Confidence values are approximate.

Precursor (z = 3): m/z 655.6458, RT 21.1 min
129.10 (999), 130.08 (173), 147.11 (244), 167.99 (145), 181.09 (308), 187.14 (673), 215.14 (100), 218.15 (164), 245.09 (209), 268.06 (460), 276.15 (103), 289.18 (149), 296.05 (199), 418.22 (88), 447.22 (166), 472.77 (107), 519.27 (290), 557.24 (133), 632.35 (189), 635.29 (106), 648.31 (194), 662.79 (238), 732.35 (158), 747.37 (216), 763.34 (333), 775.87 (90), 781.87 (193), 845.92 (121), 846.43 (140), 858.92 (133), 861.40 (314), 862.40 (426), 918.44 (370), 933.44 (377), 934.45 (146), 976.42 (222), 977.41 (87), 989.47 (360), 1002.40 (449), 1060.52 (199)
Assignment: M[+15.9949]PSTSKQEAAGNDLTEAAK
Estimated probability: 99%
Modifications: oxidation on M1 | Share of listed intensity explained: 43% | Observed mass: 1963.916 Da | Residues whose order the peaks leave open: M1-P2, S3-E8, G11-N12
Interpreted peaks: y(1) at 147.11; y(2) at 218.15; y(3) at 289.18; y(4) at 418.22; y(5) at 519.27; y(6) at 632.35; y(7) at 747.37; y(9) at 918.44; y(10) at 989.47; y(11) at 1060.52; b(2) at 245.09; b(9) at 976.42; y(1)-H2O at 129.10; y(1)-NH3 at 130.08; b(2)-CH4SO at 181.09

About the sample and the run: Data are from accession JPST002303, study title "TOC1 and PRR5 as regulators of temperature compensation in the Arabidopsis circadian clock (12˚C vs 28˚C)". Sample: Arabidopsis thaliana. The sample was digested using trypsin. Fragmentation: HCD; instrument: Orbitrap Exploris 480.